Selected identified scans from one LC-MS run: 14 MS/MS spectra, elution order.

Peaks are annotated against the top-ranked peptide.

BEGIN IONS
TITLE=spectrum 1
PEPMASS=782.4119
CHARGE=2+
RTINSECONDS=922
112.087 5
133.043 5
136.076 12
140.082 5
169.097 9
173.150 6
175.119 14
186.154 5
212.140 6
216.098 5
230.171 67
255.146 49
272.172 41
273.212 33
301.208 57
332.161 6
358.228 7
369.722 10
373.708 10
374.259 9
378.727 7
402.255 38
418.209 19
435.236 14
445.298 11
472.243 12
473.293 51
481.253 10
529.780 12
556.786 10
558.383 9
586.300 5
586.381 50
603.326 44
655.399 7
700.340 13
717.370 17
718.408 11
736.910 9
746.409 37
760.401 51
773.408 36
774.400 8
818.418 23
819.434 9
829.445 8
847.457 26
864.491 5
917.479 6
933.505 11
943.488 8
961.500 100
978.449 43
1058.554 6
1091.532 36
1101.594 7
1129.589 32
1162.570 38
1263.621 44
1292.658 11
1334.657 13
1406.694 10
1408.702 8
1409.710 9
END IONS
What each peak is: {"112.087": "R-NH3 immonium", "133.043": "C(cam) immonium", "136.076": "Y immonium", "169.097": "PA internal", "175.119": "y1", "216.098": "TN internal", "230.171": "intact tag", "255.146": "y2-NH3", "272.172": "y2", "273.212": "a1", "301.208": "b1", "332.161": "PAY internal", "374.259": "a2", "402.255": "b2", "418.209": "y3-NH3", "435.236": "y3", "445.298": "a3", "473.293": "b3", "558.383": "a4", "586.300": "y5-NH3", "586.381": "b4", "603.326": "y5", "700.340": "y6-NH3", "717.370": "y6", "746.409": "b5", "773.408": "precursor-H2O++", "818.418": "y7", "829.445": "b6-H2O", "847.457": "b6", "933.505": "a7", "943.488": "b7-H2O", "961.500": "b7", "978.449": "y8", "1058.554": "b8", "1091.532": "y9", "1101.594": "a9", "1129.589": "b9", "1162.570": "y10", "1263.621": "y11", "1292.658": "b10"}
Assignment: [TMT6plex]-ATALC[Carbamidomethyl]TNPAYPR (confidence 99%)
Error: +0.9 ppm

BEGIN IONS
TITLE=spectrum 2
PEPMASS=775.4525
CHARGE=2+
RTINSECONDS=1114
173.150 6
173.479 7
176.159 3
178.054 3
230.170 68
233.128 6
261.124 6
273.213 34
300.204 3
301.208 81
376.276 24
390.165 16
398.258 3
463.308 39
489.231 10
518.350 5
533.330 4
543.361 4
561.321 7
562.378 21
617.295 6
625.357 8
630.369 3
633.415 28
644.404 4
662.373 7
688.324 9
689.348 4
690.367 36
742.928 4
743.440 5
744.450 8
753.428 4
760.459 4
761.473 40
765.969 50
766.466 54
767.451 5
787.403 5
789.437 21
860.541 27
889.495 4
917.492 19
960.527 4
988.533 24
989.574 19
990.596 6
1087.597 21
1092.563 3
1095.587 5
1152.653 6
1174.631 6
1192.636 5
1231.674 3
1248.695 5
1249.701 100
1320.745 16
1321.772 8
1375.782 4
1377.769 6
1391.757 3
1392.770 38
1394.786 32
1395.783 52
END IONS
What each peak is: {"230.170": "intact tag", "233.128": "PY-CO internal", "261.124": "PY internal", "273.213": "a1", "301.208": "b1", "376.276": "y1", "390.165": "PYE internal", "398.258": "b2", "463.308": "y2", "533.330": "a3", "561.321": "b3", "562.378": "y3", "617.295": "PYEVQ internal", "625.357": "y9++", "633.415": "y4", "662.373": "a4", "690.367": "b4", "744.450": "y5-NH3", "761.473": "y5", "789.437": "b5", "860.541": "y6", "889.495": "a6", "917.492": "b6", "988.533": "b7", "1087.597": "b8", "1152.653": "y8", "1174.631": "b9", "1249.701": "y9"}
Assignment: [TMT6plex]-APYEVQAVSK[TMT6plex] (confidence 99%)
Error: -0.8 ppm

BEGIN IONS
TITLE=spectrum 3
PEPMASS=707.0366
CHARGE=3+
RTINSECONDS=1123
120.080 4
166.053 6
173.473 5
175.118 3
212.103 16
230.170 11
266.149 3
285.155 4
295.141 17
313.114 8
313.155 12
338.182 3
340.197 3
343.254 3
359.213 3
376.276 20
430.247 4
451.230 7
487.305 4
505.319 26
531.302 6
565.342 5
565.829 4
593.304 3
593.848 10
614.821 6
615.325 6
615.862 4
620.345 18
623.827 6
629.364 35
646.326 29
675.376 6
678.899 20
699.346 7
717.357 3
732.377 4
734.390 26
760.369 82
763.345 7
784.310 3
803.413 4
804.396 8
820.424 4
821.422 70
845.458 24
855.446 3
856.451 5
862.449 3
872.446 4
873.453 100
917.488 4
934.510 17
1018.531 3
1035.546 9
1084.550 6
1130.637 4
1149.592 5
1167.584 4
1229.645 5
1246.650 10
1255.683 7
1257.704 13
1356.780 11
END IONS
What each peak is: {"212.103": "PN internal", "230.170": "intact tag", "359.213": "b1", "376.276": "y1", "430.247": "b2", "487.305": "y2-H2O", "505.319": "y2", "531.302": "b3", "614.821": "y9-H2O++", "615.325": "y9-H2O++ isotope", "620.345": "y3", "623.827": "y9++", "646.326": "b4", "717.357": "y4-NH3", "732.377": "a5", "734.390": "y4", "760.369": "b5", "803.413": "y5-H2O", "804.396": "y5-NH3", "821.422": "y5", "845.458": "a6", "855.446": "b6-H2O", "873.453": "b6", "917.488": "y6-NH3", "934.510": "y6", "1018.531": "y7-NH3", "1035.546": "y7", "1084.550": "b8", "1149.592": "y8", "1167.584": "b9-H2O", "1246.650": "y9"}
Assignment: [TMT6plex]-EATDNLPNTLSNDEK[TMT6plex] (confidence 99%)
Error: +1.6 ppm

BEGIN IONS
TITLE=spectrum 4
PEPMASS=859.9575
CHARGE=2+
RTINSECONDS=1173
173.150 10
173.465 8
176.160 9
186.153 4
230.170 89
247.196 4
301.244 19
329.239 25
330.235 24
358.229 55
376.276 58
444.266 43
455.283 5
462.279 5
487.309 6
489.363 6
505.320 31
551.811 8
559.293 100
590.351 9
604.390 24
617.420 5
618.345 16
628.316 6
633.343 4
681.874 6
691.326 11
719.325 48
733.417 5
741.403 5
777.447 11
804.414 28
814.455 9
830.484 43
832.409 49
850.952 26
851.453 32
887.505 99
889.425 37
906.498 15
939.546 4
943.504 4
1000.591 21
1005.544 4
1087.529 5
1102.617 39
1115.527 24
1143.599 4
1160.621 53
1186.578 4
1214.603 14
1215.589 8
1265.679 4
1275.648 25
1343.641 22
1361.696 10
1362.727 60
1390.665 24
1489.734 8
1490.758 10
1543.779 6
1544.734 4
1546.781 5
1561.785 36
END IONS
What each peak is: {"230.170": "intact tag", "301.244": "a1", "329.239": "b1", "376.276": "y1", "444.266": "b2", "487.309": "y2-H2O", "505.320": "y2", "559.293": "b3", "604.390": "y3", "691.326": "a4", "719.325": "b4", "804.414": "a5", "830.484": "y5", "832.409": "b5", "850.952": "precursor-H2O++", "851.453": "precursor-H2O++ isotope", "887.505": "y6", "889.425": "b6", "1000.591": "y7", "1087.529": "a8", "1115.527": "b8", "1143.599": "y8-NH3", "1160.621": "y8", "1214.603": "b9", "1275.648": "y9", "1343.641": "b10", "1390.665": "y10"}
Assignment: [TMT6plex]-VDDC[Carbamidomethyl]IGPEVEK[TMT6plex] (confidence 99%)
Error: +2.5 ppm

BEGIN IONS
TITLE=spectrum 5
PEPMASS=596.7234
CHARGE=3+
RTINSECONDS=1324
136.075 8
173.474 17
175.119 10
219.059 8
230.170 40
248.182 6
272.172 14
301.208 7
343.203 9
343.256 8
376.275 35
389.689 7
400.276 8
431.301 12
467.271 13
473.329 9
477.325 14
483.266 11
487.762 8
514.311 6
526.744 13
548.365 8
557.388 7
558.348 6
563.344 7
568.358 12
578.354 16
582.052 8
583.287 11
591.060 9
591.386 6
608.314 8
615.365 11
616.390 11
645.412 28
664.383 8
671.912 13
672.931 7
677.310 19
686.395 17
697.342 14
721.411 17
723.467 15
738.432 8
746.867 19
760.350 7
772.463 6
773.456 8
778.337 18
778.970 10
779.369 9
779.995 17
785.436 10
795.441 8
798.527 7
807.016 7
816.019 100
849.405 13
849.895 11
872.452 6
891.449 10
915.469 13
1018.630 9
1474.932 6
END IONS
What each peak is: {"230.170": "intact tag", "343.256": "b1", "376.275": "y1", "431.301": "y3++", "557.388": "b3", "616.390": "y6++", "672.931": "y7++", "723.467": "y8++", "798.527": "b5"}
Assignment: [TMT6plex]-LTIIQEQK[TMT6plex]K[TMT6plex] (confidence 90%)
Error: -0.3 ppm

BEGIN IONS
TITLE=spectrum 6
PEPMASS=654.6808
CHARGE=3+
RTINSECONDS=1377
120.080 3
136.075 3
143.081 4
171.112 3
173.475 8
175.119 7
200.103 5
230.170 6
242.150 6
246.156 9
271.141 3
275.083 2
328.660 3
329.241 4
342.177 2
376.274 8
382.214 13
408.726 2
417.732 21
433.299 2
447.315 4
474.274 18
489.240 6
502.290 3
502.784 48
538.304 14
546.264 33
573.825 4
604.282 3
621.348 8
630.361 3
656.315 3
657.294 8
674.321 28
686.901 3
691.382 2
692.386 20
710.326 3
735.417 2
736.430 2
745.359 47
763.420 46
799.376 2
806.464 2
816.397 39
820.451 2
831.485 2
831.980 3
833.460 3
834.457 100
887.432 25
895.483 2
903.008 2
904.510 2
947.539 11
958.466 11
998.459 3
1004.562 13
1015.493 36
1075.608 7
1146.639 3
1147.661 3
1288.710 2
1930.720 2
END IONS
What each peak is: {"136.075": "Y immonium", "143.081": "AA internal", "171.112": "LG internal", "175.119": "y1", "200.103": "AQ internal", "230.170": "intact tag", "242.150": "ALG internal", "246.156": "y2", "271.141": "AAQ internal", "328.660": "y7-H2O++", "329.241": "b1", "342.177": "AAAQ internal", "489.240": "y5", "546.264": "y6", "621.348": "b3", "656.315": "y7-H2O", "657.294": "y7-NH3", "674.321": "y7", "692.386": "b4", "745.359": "y8", "763.420": "b5", "799.376": "y9-NH3", "806.464": "a6", "816.397": "y9", "834.457": "b6", "887.432": "y10", "947.539": "b7", "958.466": "y11", "998.459": "y12-NH3", "1004.562": "b8", "1015.493": "y12", "1075.608": "b9", "1146.639": "b10", "1288.710": "b12"}
Assignment: [TMT6plex]-VYEAAALGAAAAQGGGEAR (confidence 99%)
Error: +1.8 ppm

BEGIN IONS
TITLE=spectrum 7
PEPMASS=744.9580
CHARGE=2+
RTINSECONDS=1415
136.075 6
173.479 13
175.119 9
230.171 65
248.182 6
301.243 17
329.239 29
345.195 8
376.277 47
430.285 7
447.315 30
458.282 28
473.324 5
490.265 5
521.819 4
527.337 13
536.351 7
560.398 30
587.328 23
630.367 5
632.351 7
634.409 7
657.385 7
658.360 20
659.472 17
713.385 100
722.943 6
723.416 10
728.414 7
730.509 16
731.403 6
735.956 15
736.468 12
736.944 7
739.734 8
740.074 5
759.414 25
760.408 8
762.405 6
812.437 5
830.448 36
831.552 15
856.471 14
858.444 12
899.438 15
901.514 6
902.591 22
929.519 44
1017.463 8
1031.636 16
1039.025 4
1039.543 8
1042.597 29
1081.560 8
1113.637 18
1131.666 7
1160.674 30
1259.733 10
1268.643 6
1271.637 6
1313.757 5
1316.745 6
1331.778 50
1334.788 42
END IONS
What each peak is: {"230.171": "intact tag", "301.243": "a1", "329.239": "b1", "376.277": "y1", "430.285": "a2", "447.315": "y2", "458.282": "b2", "560.398": "y3", "587.328": "b3", "630.367": "a4", "658.360": "b4", "659.472": "y4", "730.509": "y5", "735.956": "precursor-H2O++", "759.414": "b5", "812.437": "b6-H2O", "830.448": "b6", "831.552": "y6", "902.591": "y7", "929.519": "b7", "1031.636": "y8", "1042.597": "b8", "1113.637": "b9", "1160.674": "y9"}
Assignment: [TMT6plex]-VEEATAVLAK[TMT6plex] (confidence 99%)
Error: +3.3 ppm

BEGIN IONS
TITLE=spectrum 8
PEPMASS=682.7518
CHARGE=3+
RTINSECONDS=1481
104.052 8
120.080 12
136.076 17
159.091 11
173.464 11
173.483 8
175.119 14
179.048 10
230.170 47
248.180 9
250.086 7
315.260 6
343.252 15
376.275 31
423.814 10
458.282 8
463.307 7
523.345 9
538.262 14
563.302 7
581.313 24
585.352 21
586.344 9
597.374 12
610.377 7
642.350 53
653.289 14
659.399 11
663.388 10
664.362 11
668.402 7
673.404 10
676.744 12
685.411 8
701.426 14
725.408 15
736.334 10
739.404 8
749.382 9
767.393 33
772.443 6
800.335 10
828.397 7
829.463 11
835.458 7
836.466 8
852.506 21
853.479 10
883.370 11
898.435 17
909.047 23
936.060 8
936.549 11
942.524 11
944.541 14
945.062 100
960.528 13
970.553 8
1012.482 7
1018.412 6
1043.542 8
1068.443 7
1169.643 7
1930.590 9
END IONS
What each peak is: {"230.170": "intact tag", "315.260": "a1", "343.252": "b1", "376.275": "y1", "423.814": "y3++", "676.744": "precursor-H2O+++", "829.463": "b5", "852.506": "y10++"}
Assignment: [TMT6plex]-LTQEQIEELK[TMT6plex]K[TMT6plex] (confidence 90%)
Error: -0.3 ppm

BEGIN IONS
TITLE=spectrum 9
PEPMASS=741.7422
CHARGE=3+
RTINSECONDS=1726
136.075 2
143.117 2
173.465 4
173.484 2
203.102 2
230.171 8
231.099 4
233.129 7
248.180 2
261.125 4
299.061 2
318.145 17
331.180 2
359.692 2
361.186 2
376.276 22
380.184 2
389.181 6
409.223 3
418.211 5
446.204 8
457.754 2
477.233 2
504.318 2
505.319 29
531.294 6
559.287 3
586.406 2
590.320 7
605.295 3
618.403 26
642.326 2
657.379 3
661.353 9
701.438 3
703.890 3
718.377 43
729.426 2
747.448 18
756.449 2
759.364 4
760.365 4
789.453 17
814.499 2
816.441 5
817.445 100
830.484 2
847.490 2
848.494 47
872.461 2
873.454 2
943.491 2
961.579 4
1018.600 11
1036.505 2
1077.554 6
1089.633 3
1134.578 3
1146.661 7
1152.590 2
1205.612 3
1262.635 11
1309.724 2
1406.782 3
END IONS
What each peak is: {"136.075": "Y immonium", "203.102": "TE-CO internal", "230.171": "intact tag", "231.099": "TE internal", "233.129": "PY-CO internal", "261.125": "PY internal", "318.145": "PYG internal", "376.276": "y1", "389.181": "PYGA internal", "446.204": "PYGAG internal", "477.233": "b2", "505.319": "y2", "559.287": "PYGAGI internal", "590.320": "b3", "618.403": "y3", "661.353": "b4", "703.890": "y11++", "718.377": "b5", "729.426": "y4-H2O", "747.448": "y4", "789.453": "a6", "817.445": "b6", "830.484": "y5-H2O", "848.494": "y5", "961.579": "y6", "1018.600": "y7", "1077.554": "b8", "1089.633": "y8", "1134.578": "b9", "1146.661": "y9", "1205.612": "b10", "1262.635": "b11", "1309.724": "y10", "1406.782": "y11"}
Assignment: [TMT6plex]-C[Carbamidomethyl]SIAGVPYGAGITEIEK[TMT6plex] (confidence 99%)
Error: +1.1 ppm

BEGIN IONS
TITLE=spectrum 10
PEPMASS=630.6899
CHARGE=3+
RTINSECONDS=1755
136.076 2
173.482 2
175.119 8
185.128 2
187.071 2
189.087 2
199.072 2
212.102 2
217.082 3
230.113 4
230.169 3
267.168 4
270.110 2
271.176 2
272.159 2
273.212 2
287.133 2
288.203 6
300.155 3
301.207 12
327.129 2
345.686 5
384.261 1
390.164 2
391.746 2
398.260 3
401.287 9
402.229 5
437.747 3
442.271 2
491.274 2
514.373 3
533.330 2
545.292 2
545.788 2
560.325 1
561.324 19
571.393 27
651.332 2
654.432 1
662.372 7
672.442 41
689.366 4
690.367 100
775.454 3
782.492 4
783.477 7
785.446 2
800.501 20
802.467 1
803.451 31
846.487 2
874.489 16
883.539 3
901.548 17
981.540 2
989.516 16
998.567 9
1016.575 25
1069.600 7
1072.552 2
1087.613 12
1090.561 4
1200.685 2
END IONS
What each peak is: {"136.076": "Y immonium", "175.119": "y1", "185.128": "LA internal", "187.071": "AD internal", "189.087": "DT-CO internal", "199.072": "DT-H2O internal", "212.102": "TQ-H2O internal", "217.082": "DT internal", "230.113": "TQ internal", "230.169": "intact tag", "271.176": "y2-NH3", "272.159": "TGI internal", "273.212": "a1", "287.133": "QTG internal", "288.203": "y2", "300.155": "LAD internal", "301.207": "b1", "384.261": "y3-NH3", "390.164": "PYE internal", "391.746": "y7-H2O++", "398.260": "b2", "401.287": "y3", "442.271": "y8-H2O++", "514.373": "y4", "533.330": "a3", "561.324": "b3", "571.393": "y5", "654.432": "y6-H2O", "662.372": "a4", "672.442": "y6", "690.367": "b4", "775.454": "a5", "782.492": "y7-H2O", "783.477": "y7-NH3", "785.446": "b5-H2O", "800.501": "y7", "803.451": "b5", "874.489": "b6", "883.539": "y8-H2O", "901.548": "y8", "989.516": "b7", "998.567": "y9-H2O", "1016.575": "y9", "1069.600": "y10-H2O", "1072.552": "b8-H2O", "1087.613": "y10", "1090.561": "b8", "1200.685": "y11"}
Assignment: [TMT6plex]-APYELADTQTGILLR (confidence 99%)
Error: +0.9 ppm

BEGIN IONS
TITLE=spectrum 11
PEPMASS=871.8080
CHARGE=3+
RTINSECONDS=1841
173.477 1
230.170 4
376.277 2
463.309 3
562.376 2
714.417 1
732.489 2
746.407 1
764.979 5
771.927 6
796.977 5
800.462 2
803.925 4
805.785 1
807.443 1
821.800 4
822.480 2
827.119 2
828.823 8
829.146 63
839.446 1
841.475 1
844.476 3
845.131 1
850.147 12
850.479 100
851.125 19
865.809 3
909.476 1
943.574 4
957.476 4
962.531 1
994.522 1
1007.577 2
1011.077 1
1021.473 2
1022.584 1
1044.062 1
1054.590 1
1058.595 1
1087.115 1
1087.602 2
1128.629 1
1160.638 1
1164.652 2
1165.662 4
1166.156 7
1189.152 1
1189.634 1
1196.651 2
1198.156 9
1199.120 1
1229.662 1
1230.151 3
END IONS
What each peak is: {"230.170": "intact tag", "376.277": "y1", "463.309": "y2", "562.376": "y3", "732.489": "y5", "746.407": "b9++", "764.979": "y11-CH4SO++", "796.977": "y11++", "803.925": "b10++", "839.446": "b11++", "850.479": "precursor-CH4SO+++", "865.809": "precursor-H2O+++", "943.574": "y8-CH4SO", "957.476": "b7-CH4SO", "1007.577": "y8", "1011.077": "y15++", "1021.473": "b7", "1022.584": "y16-CH4SO++", "1054.590": "y16++"}
Assignment: [TMT6plex]-M[Oxidation]ESALEDLK[TMT6plex]DAGM[Oxidation]GLVSK[TMT6plex] (confidence 90%)
Error: +0.5 ppm

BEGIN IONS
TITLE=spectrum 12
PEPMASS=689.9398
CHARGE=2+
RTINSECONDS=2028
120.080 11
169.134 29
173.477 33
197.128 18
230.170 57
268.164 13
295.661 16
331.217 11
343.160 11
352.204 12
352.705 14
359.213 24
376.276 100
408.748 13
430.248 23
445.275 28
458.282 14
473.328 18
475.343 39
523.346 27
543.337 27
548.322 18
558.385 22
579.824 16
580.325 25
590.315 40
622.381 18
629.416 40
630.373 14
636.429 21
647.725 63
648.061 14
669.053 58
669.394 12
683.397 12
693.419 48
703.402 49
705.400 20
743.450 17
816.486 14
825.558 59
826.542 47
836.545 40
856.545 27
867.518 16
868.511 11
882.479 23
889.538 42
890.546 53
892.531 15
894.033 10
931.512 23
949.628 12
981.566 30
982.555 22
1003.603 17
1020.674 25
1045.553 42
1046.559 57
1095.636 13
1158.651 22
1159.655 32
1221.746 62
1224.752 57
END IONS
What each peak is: {"120.080": "F immonium", "230.170": "intact tag", "331.217": "a1", "359.213": "b1", "376.276": "y1", "430.248": "b2", "523.346": "y2", "543.337": "b3", "630.373": "b4", "636.429": "y3", "743.450": "b5", "836.545": "y5", "856.545": "b6", "949.628": "y6", "1003.603": "b7", "1020.674": "y7"}
Assignment: [TMT6plex]-EAISLLFK[TMT6plex] (confidence 99%)
Error: +1.0 ppm

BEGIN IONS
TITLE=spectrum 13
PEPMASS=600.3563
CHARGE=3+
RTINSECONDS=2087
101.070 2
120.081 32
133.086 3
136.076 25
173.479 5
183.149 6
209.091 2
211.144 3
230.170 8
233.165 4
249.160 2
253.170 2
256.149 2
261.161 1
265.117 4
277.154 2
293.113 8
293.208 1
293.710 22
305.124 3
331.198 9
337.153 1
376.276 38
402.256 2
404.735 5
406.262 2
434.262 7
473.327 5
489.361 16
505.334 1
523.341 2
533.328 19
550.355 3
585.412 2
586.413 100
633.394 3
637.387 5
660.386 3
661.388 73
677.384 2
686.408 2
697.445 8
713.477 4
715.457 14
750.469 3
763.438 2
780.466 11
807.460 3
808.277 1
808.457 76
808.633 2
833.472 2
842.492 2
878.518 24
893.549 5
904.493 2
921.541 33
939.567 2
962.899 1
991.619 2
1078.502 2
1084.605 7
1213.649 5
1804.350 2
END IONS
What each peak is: {"101.070": "Q immonium", "120.081": "F immonium", "136.076": "Y immonium", "183.149": "PI-CO internal", "211.144": "PI internal", "230.170": "intact tag", "233.165": "FI-CO internal", "249.160": "IY-CO internal", "261.161": "FI internal", "265.117": "YE-CO internal", "277.154": "IY internal", "293.113": "YE internal", "293.710": "y3++", "376.276": "y1", "406.262": "a2", "434.262": "b2", "489.361": "y2", "505.334": "a3", "533.328": "b3", "586.413": "y3", "633.394": "a4", "661.388": "b4", "697.445": "y4-H2O", "715.457": "y4", "780.466": "a5", "808.457": "b5", "878.518": "y5", "893.549": "a6", "921.541": "b6", "1084.605": "b7", "1213.649": "b8"}
Assignment: [TMT6plex]-GFVQFIYEPIK[TMT6plex] (confidence 99%)
Error: +2.0 ppm

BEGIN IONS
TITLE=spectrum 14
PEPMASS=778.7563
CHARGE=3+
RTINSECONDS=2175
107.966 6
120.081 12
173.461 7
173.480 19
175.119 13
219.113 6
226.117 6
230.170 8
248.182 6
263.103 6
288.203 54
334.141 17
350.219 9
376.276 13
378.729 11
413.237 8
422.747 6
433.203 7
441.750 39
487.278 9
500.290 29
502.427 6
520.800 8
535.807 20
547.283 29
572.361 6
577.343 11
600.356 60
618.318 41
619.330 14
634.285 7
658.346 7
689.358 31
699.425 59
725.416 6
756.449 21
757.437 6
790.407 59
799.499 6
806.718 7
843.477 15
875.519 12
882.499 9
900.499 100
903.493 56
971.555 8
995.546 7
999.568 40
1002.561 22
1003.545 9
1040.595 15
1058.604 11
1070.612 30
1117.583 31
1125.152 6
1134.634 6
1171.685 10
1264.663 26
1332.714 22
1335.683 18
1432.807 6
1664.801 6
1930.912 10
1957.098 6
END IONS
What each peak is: {"120.081": "F immonium", "175.119": "y1", "219.113": "AF internal", "230.170": "intact tag", "263.103": "FD internal", "288.203": "y2", "334.141": "AFD internal", "487.278": "b3", "547.283": "y5", "572.361": "a4", "600.356": "b4", "618.318": "y6", "689.358": "y7", "699.425": "b5", "756.449": "b6", "790.407": "y8", "843.477": "b7", "882.499": "b8-H2O", "900.499": "b8", "903.493": "y9", "999.568": "b9", "1002.561": "y10", "1070.612": "b10", "1117.583": "y11", "1264.663": "y12", "1332.714": "b12", "1335.683": "y13"}
Assignment: [TMT6plex]-EAGIVGSGVAFDVLTAAGSDLR (confidence 99%)
Error: +1.8 ppm

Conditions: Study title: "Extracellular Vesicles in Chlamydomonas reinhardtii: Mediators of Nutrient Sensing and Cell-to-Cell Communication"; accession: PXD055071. The analysed material came from Chlamydomonas reinhardtii. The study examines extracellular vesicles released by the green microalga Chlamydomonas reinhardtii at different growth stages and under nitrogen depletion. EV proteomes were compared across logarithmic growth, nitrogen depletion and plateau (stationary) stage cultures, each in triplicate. Recorded for this sample: material: extracellular vesicles from culture medium. Digestion was done with trypsin. MS2 spectra: HCD, acquired on Orbitrap Fusion.